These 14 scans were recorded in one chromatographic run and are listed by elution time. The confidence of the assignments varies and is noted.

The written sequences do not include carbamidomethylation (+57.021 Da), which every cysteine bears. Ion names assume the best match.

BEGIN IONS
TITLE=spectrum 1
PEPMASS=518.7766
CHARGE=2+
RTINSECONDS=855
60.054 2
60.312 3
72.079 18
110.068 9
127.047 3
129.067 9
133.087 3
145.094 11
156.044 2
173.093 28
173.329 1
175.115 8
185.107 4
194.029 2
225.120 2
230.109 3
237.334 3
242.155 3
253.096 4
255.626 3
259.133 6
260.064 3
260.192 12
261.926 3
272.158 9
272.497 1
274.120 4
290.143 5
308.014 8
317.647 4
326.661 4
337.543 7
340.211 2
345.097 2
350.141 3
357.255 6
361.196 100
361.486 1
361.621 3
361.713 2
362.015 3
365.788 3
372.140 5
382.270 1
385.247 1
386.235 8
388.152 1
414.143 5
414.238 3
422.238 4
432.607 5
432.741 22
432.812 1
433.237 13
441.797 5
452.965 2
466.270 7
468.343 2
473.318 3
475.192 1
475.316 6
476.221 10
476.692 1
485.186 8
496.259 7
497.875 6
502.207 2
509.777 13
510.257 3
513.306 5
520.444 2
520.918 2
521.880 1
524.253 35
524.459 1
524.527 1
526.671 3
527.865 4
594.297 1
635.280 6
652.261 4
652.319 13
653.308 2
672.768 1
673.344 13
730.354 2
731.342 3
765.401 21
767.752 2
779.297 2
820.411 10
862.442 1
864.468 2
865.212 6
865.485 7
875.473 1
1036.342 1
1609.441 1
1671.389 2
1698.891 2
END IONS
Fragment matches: 290.143 (y2), 524.253 (y4), 652.319 (y5), 326.661 (y5^2), 765.401 (y6), 864.468 (y7), 432.741 (y7^2), 173.093 (b2), 272.158 (b3), 385.247 (b4), 513.306 (b5), 862.442 (b8), 635.280 (y5-NH3), 509.777 (precursor-H2O^2), 510.257 (precursor-NH3^2), 72.079 (immonium V)
First choice: TAVLQPHDR
Confidence: 90%
Theoretical neutral mass: 1035.5461 Da
Matched intensity: 30%
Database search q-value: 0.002
Protein match: Serine hydroxymethyltransferase (L484_026837, W9RUJ2)
Neutral mass: 1035.539 Da
Order not fixed by the main ion series: T1-A2, P6-H7

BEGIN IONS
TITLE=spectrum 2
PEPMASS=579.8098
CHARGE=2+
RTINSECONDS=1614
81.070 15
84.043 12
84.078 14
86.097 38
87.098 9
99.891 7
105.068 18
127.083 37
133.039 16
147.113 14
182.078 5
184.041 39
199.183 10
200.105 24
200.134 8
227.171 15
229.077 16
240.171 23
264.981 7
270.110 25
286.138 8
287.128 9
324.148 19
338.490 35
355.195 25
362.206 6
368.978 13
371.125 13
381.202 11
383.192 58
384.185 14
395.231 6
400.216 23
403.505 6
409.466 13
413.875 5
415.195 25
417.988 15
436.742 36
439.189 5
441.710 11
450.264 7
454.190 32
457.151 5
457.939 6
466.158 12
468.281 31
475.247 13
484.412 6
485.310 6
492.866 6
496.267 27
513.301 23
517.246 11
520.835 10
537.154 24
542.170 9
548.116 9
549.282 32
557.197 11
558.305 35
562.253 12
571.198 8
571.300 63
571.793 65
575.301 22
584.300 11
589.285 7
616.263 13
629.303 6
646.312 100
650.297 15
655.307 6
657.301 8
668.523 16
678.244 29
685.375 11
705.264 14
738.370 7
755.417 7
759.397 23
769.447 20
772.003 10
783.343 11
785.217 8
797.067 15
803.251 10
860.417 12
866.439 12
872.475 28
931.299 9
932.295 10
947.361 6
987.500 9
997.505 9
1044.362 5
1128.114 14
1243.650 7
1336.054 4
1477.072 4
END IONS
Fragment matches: 147.113 (y1), 475.247 (y4), 589.285 (y5), 646.312 (y6), 759.397 (y7), 872.475 (y8), 436.742 (y8^2), 987.500 (y9), 287.128 (b2), 400.216 (b3), 513.301 (b4), 286.138 (y5-H2O^2), 270.110 (b2-NH3), 383.192 (b3-NH3), 496.267 (b4-NH3), 738.370 (b7-NH3), 866.439 (b8-NH3), 571.300 (precursor-NH3^2), 84.043 (immonium E-H2O), 86.097 (immonium L/I)
First choice: K(carb)DLIGNAQEK
Confidence: 70%
Lower-ranked matches: (carb)-KDLIGNAQEK (confidence 15%)
Protein match: Phosphoserine aminotransferase (L484_026578, W9SMR2)
Neutral mass: 1157.605 Da

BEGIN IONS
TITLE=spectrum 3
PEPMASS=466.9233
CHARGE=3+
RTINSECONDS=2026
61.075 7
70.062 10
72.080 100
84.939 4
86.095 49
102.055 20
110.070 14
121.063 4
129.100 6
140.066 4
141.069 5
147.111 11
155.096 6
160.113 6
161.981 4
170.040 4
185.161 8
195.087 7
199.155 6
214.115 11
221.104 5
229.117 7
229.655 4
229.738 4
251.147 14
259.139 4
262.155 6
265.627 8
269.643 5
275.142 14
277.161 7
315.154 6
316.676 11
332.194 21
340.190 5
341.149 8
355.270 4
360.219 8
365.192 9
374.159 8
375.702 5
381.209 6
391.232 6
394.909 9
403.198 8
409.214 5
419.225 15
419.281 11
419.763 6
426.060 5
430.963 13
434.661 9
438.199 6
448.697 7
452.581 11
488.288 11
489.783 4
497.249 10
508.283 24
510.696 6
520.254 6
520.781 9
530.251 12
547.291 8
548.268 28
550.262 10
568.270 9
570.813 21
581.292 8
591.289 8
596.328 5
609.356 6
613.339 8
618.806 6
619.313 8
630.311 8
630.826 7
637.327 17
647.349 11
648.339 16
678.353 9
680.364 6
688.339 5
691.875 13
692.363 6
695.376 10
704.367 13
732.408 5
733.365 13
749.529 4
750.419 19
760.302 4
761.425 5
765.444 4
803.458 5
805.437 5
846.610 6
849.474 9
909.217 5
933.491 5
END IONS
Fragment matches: 147.111 (y1), 360.219 (y3), 520.254 (y4), 591.289 (y5), 704.367 (y6), 803.458 (y7), 570.813 (y10^2), 259.139 (b2), 497.249 (b4), 695.376 (b6), 129.100 (y1-H2O), 647.349 (y11-H2O^2), 678.353 (b6-NH3), 332.194 (a3), 72.080 (immonium V), 86.095 (immonium L/I), 110.070 (immonium H)
First choice: SK(carb)THVVLACVNK
Confidence: 60%
Neutral mass: 1397.748 Da

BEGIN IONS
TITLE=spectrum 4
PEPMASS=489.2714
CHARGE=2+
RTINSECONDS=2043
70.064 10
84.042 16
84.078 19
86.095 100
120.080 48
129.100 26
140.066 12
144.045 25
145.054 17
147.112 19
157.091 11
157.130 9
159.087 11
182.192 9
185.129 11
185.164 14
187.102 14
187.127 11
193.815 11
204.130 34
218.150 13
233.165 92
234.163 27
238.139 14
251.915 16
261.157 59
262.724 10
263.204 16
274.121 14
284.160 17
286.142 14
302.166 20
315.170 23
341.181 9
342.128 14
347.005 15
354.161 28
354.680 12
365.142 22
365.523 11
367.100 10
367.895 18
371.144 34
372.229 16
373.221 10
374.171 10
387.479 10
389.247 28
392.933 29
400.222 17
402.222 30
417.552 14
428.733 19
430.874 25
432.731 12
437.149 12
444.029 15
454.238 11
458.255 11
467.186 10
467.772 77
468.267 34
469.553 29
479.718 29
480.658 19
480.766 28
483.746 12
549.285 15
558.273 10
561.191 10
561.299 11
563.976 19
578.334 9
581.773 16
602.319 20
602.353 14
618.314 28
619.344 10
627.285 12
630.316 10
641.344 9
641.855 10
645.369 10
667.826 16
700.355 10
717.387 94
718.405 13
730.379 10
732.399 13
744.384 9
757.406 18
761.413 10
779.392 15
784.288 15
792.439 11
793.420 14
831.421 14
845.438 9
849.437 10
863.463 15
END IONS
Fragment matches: 147.112 (y1), 204.130 (y2), 618.314 (y5), 717.387 (y6), 261.157 (b2), 645.369 (b5), 831.421 (b7), 129.100 (y1-H2O), 315.170 (y3-H2O), 700.355 (y6-NH3), 233.165 (a2), 480.766 (precursor-NH3^2), 86.095 (immonium L/I), 120.080 (immonium F)
First choice: FLVNK(carb)EGK
Confidence: 90%
Theoretical neutral mass: 976.5342 Da
Matched intensity: 30%
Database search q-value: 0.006
Protein match: Glutathione peroxidase (L484_024694, W9RT74)
Neutral mass: 976.528 Da
Order not fixed by the main ion series: F1-L2, N4-K5

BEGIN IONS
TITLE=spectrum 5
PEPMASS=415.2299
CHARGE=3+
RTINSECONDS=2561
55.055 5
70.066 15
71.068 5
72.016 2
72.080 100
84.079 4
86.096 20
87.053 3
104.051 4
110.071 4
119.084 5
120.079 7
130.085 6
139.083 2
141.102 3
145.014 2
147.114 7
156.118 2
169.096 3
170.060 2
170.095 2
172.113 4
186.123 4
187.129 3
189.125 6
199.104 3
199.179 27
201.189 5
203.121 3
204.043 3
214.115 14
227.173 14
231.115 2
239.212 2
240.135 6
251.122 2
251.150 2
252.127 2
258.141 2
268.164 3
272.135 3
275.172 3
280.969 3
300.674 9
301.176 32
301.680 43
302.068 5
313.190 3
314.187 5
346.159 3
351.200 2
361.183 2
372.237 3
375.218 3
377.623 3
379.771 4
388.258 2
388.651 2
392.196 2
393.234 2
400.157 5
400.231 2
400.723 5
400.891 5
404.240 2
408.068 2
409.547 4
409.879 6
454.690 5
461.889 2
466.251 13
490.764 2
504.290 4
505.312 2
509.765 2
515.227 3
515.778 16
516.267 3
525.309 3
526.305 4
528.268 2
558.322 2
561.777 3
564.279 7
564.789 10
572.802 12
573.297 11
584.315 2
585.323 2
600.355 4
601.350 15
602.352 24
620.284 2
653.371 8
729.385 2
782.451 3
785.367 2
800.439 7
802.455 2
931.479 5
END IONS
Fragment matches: 147.114 (y1), 275.172 (y2), 388.258 (y3), 525.309 (y4), 653.371 (y5), 800.439 (y6), 400.723 (y6^2), 931.479 (y7), 466.251 (y7^2), 515.778 (y8^2), 572.802 (y9^2), 214.115 (b2), 313.190 (b3), 130.085 (y1-NH3), 258.141 (y2-NH3), 564.279 (y9-NH3^2), 186.123 (a2), 409.547 (precursor-NH3^3), 72.080 (immonium V), 84.079 (immonium K-NH3), 86.096 (immonium L/I), 104.051 (immonium M), 110.071 (immonium H), 120.079 (immonium F), 409.879 (precursor-NH3^3+i)
First choice: VNVMFQHIQK
Confidence: 75%
Neutral mass: 1242.668 Da

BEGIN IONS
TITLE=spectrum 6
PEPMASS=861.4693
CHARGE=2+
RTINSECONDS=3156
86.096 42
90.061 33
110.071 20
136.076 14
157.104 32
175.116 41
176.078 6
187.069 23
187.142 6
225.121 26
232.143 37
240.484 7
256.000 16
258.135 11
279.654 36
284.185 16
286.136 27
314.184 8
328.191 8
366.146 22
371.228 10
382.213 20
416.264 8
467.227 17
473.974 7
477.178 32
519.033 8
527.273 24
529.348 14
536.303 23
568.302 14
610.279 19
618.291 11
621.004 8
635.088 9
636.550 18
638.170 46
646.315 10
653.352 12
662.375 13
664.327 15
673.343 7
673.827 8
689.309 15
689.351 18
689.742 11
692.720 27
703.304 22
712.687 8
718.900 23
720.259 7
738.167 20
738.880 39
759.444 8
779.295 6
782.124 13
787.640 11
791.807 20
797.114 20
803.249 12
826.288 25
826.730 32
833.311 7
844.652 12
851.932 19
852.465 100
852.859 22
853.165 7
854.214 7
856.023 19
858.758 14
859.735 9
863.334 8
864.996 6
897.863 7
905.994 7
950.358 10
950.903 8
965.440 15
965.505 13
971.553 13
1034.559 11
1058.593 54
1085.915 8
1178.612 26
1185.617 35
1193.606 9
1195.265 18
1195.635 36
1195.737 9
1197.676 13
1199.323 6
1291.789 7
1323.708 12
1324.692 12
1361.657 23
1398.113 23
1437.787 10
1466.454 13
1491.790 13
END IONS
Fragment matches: no ion series assigned
First choice: none found
Neutral mass: 1720.924 Da

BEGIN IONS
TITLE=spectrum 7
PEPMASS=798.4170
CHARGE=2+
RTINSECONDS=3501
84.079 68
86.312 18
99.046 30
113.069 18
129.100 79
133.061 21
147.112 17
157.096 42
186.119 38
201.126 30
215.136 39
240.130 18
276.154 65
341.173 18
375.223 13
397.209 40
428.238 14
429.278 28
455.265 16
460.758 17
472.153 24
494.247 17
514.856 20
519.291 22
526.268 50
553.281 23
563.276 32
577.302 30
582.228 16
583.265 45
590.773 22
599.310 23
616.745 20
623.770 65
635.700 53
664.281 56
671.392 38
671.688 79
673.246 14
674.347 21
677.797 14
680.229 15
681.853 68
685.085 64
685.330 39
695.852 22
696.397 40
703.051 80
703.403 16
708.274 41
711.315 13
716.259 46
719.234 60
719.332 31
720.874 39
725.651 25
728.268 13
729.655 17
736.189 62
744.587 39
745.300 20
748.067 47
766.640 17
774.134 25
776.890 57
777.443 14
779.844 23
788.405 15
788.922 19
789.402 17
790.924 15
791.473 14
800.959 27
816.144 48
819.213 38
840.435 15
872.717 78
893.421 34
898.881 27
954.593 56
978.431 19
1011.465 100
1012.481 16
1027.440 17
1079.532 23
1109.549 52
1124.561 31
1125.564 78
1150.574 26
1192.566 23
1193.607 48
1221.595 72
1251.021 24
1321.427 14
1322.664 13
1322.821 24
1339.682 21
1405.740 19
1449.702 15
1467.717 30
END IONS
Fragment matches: 147.112 (y1), 276.154 (y2), 375.223 (y3), 703.403 (y7), 1011.465 (y11), 1124.561 (y12), 157.096 (b2), 893.421 (b10), 1079.532 (b12), 1150.574 (b13), 1221.595 (b14), 1449.702 (b16), 240.130 (b3-H2O), 341.173 (b4-H2O), 129.100 (a2), 1193.607 (a14), 789.402 (precursor-H2O^2), 84.079 (immonium K-NH3)
First choice: GVTTIIGGGDSVAAVEK + a sodium ion in place of a proton (+21.982 Da) (site open)
Confidence: 90%
Neutral mass: 1594.819 Da

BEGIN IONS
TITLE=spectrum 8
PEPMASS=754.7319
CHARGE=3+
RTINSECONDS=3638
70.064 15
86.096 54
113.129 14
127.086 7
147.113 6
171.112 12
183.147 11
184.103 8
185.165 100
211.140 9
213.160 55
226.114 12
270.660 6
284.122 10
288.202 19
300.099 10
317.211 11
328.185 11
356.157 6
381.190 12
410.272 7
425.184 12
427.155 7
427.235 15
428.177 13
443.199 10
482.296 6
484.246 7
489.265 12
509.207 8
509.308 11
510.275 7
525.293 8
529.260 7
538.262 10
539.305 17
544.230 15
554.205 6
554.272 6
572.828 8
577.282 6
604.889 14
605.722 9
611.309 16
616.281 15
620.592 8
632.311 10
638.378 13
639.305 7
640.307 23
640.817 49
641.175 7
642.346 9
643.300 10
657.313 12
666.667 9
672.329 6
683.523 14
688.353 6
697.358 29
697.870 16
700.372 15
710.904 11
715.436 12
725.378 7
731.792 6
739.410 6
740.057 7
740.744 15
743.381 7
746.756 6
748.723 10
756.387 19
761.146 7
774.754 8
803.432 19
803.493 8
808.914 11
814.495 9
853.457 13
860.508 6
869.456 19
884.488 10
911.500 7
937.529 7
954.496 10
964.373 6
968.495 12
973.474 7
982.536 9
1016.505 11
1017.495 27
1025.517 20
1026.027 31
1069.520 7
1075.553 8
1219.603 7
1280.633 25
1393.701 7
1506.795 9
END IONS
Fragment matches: 288.202 (y2), 539.305 (y5), 638.378 (y6), 739.410 (y7), 853.457 (y8), 427.235 (y8^2), 1069.520 (y10), 1280.633 (y12), 640.817 (y12^2), 1393.701 (y13), 697.358 (y13^2), 1506.795 (y14), 803.432 (y15^2), 1025.517 (y19^2), 213.160 (b2), 328.185 (b3), 529.260 (b5), 657.313 (b6), 756.387 (b7), 869.456 (b8), 982.536 (b9), 632.311 (y12-NH3^2), 688.353 (y13-H2O^2), 1016.505 (y19-H2O^2), 639.305 (b6-H2O), 185.165 (a2), 748.723 (precursor-H2O^3), 428.177 (PNSE internal), 70.064 (immonium P), 86.096 (immonium L/I), 1026.027 (y19^2+i)
First choice: LVS(fo)NSQVILPNSENTVGGHLR
Confidence: 75%
Lower-ranked matches: LVSNS(fo)QVILPNSENTVGGHLR (confidence 10%)
Neutral mass: 2261.174 Da

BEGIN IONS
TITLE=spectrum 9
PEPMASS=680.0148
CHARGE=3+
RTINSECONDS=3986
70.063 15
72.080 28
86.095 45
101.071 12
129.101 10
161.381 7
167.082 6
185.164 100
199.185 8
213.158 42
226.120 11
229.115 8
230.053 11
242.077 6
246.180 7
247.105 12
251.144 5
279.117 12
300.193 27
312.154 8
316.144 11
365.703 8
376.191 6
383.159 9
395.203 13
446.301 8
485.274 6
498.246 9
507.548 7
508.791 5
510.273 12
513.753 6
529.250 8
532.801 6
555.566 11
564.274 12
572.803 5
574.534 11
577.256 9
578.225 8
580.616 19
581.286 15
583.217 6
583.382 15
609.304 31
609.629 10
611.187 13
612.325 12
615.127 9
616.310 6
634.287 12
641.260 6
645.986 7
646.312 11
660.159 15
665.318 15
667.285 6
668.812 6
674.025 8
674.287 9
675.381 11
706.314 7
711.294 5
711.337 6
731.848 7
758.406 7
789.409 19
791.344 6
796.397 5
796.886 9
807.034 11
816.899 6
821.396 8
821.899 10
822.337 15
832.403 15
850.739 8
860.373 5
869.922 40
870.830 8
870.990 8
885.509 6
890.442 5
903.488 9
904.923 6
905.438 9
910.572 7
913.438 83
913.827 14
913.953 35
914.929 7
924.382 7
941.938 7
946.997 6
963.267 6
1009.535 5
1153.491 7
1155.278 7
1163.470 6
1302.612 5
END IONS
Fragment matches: 246.180 (y2), 446.301 (y4), 789.409 (y8), 395.203 (y8^2), 869.922 (y17^2), 913.438 (y18^2), 213.158 (b2), 300.193 (b3), 821.396 (b8), 129.101 (y1-H2O), 904.923 (y18-NH3^2), 185.164 (a2), 70.063 (immonium P), 72.080 (immonium V), 86.095 (immonium L/I)
First choice: LVSPSEVSVDTIDGGNTVVK, carrying a sodium ion in place of a proton (+21.982 Da) at an undetermined site
Confidence: 40%
Neutral mass: 2037.023 Da

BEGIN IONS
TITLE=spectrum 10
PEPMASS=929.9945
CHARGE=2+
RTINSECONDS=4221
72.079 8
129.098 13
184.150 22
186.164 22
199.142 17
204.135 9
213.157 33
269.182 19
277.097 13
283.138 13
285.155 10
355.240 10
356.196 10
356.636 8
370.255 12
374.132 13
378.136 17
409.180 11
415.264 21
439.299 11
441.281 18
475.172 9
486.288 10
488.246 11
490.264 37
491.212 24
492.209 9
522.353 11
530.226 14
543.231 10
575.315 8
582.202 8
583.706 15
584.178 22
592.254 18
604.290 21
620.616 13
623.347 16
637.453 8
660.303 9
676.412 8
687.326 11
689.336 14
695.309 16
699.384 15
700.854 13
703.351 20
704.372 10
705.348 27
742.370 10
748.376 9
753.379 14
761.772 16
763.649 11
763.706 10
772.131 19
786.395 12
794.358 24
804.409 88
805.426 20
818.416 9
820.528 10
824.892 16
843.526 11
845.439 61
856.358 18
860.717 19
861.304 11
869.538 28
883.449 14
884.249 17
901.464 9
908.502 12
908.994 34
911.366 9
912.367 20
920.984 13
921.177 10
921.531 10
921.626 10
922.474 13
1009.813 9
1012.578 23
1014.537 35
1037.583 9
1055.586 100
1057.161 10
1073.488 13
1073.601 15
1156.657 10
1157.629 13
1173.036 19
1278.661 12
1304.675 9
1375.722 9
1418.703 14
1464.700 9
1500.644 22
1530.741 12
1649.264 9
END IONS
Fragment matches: 204.135 (y2), 490.264 (y5), 748.376 (y7), 845.439 (y8), 1055.586 (y10), 1418.703 (y13), 213.157 (b2), 703.351 (b6), 804.409 (b7), 901.464 (b8), 1014.537 (b9), 1037.583 (y10-H2O), 700.854 (y13-H2O^2), 1530.741 (y14-NH3), 786.395 (b7-H2O), 883.449 (b8-H2O), 920.984 (precursor-H2O^2), 491.212 (VEDF internal), 623.347 (PLPSK(carb)G internal), 72.079 (immonium V)
First choice: LVVEDFTPLPSK(carb)GQTGK
Confidence: 40%
Neutral mass: 1857.974 Da

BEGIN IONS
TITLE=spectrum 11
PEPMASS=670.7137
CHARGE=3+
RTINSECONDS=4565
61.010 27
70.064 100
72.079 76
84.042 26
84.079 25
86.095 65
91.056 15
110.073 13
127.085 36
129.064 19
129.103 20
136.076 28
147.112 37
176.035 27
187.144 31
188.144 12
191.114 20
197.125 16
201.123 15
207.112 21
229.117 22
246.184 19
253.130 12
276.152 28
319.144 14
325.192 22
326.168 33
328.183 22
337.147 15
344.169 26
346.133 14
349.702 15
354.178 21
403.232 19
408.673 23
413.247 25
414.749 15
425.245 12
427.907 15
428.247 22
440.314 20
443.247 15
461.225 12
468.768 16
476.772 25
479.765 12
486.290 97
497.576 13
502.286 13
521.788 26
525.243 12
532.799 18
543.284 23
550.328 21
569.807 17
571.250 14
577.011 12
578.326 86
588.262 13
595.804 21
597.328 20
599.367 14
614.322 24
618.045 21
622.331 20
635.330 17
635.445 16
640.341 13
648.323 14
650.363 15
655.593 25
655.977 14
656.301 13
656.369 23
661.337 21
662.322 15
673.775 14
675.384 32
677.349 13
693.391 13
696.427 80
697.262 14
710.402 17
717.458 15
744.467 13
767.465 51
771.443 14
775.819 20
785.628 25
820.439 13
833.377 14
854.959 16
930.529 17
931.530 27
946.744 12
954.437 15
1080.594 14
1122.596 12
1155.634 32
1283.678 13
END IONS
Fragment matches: 147.112 (y1), 276.152 (y2), 486.290 (y4), 599.367 (y5), 696.427 (y6), 767.465 (y7), 930.529 (y8), 1155.634 (y10), 578.326 (y10^2), 1283.678 (y11), 443.247 (b4), 428.247 (b7^2), 476.772 (b8^2), 1080.594 (b9), 622.331 (b10^2), 129.103 (y1-H2O), 569.807 (y10-NH3^2), 197.125 (b2-H2O), 326.168 (b3-H2O), 425.245 (b4-H2O), 710.402 (b6-NH3), 187.144 (a2), 201.123 (EV-CO internal), 229.117 (EV internal), 413.247 (LK(carb)Q internal), 70.064 (immonium P), 72.079 (immonium V), 84.042 (immonium E-H2O), 86.095 (immonium L/I), 136.076 (immonium Y)
First choice: LTEVLK(carb)QPQYAPLPIEK
Confidence: 90%
Theoretical neutral mass: 2009.1197 Da
Matched intensity: 46%
Protein match: ATP synthase subunit alpha (atp1, A0A411GRW3)
Neutral mass: 2009.119 Da
Order not fixed by the main ion series: L1-V4, L5-K6, P14-I15

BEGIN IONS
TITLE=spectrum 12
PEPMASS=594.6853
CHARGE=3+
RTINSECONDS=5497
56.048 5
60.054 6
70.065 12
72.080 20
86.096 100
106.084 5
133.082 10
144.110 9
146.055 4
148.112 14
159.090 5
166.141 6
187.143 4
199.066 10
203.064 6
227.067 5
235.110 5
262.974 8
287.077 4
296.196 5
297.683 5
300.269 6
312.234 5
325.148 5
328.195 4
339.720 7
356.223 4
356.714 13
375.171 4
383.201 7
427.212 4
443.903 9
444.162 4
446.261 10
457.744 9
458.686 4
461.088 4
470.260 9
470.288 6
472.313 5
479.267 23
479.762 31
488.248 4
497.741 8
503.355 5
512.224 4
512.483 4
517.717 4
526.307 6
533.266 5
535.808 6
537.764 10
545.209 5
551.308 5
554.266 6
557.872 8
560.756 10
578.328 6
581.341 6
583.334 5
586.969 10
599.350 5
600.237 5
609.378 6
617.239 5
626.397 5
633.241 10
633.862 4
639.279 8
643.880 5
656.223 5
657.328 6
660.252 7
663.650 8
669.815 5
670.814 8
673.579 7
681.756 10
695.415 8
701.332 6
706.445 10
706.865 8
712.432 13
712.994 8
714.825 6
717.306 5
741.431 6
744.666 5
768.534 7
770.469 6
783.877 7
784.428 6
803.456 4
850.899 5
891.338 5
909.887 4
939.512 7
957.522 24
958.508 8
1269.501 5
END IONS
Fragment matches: 446.261 (y4), 957.522 (y9), 479.267 (y9^2), 535.808 (y10^2), 599.350 (b6), 712.432 (b7), 939.512 (y9-H2O), 470.260 (y9-H2O^2), 581.341 (b6-H2O), 695.415 (b7-NH3), 328.195 (K(carb)GV internal), 70.065 (immonium P), 72.080 (immonium V), 86.096 (immonium L/I)
First choice: AK(carb)GVSILLPTDVVIADK
Confidence: 25%
Lower-ranked matches: (carb)-AKGVSILLPTDVVIADK (confidence 5%)
Neutral mass: 1781.034 Da

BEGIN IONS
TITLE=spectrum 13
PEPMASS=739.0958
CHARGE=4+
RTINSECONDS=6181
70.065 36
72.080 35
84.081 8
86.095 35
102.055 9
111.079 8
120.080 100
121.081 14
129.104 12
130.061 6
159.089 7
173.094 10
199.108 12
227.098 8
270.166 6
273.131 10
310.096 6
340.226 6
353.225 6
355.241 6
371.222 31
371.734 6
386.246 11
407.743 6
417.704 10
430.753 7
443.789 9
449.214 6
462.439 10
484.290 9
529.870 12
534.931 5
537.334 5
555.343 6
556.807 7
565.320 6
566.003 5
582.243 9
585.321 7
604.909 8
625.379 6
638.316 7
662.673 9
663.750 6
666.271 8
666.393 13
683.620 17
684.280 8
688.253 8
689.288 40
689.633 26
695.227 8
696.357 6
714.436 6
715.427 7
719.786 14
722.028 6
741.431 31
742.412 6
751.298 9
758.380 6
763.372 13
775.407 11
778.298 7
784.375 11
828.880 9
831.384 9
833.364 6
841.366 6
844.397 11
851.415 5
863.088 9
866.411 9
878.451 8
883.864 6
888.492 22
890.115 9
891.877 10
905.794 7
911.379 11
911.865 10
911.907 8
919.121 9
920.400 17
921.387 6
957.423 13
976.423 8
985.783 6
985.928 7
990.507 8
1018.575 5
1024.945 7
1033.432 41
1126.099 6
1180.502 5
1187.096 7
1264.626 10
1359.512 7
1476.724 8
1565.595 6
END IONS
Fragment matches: 841.366 (y13^2), 891.877 (y14^2), 920.400 (y15^2), 1033.432 (y17^2), 371.222 (b3), 555.343 (b5), 741.431 (b6), 888.492 (b7), 1565.595 (y12-NH3), 911.379 (y15-H2O^2), 911.865 (y15-NH3^2), 1024.945 (y17-NH3^2), 353.225 (b3-H2O), 537.334 (b5-H2O), 484.290 (IALW internal), 70.065 (immonium P), 72.080 (immonium V), 84.081 (immonium K-NH3), 86.095 (immonium L/I), 102.055 (immonium E), 120.080 (immonium F), 159.089 (immonium W), 121.081 (immonium F+i)
First choice: KEIALWFPEGTVNWQSNAHPWIYE + a calcium ion in place of two protons (+37.947 Da) (site open)
Confidence: 40%
Neutral mass: 2952.354 Da

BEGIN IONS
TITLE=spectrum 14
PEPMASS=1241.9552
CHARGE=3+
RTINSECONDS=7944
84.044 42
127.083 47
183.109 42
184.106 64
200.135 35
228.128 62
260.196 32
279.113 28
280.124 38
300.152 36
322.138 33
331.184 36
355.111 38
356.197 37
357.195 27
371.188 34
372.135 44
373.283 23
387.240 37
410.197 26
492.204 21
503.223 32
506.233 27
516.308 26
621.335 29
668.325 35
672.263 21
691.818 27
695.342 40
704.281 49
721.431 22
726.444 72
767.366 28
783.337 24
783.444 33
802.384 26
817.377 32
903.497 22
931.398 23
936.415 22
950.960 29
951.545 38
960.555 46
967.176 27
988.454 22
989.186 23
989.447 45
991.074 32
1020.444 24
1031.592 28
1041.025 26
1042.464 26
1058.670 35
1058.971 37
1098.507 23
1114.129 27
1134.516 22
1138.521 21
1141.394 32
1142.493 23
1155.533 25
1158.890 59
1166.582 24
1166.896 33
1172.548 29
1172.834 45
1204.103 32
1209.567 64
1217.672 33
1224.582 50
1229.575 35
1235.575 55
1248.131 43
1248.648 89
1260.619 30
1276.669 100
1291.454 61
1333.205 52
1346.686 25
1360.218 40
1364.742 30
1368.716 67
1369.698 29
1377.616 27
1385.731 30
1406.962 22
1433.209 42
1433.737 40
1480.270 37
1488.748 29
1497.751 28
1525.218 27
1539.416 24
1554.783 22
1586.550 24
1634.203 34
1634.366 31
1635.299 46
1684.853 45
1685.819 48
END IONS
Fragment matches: 260.196 (y2), 373.283 (y3), 726.444 (y8), 960.555 (y10), 1031.592 (y11), 516.308 (y11^2), 1217.672 (y12), 1364.742 (y13), 1041.025 (y19^2), 1248.131 (y23^2), 1333.205 (y25^2), 1368.716 (y26^2), 1433.209 (y27^2), 1497.751 (y28^2), 1684.853 (y31^2), 356.197 (b3), 988.454 (b8), 1172.548 (b10), 1229.575 (b11), 1488.748 (y28-H2O^2), 1042.464 (b9-NH3), 1155.533 (b10-NH3), 84.044 (immonium E-H2O)
First choice: NIQTCLEEALGPFGISDWNS(fo)VFWAPHPGGAAIIK
Confidence: 20%
Lower-ranked matches: NIQTCLEEALGPFGIS(fo)DWNSVFWAPHPGGAAIIK (confidence 20%)
Neutral mass: 3722.844 Da

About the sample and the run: The sample was obtained from Morus alba. The sample: material: suspension culture cells; extract: total protein, phenol extraction, tryptic digest. Digestion of the proteins employed trypsin. Mass spectrometer 6550 iFunnel Q-TOF LC/MS, fragmentation CID.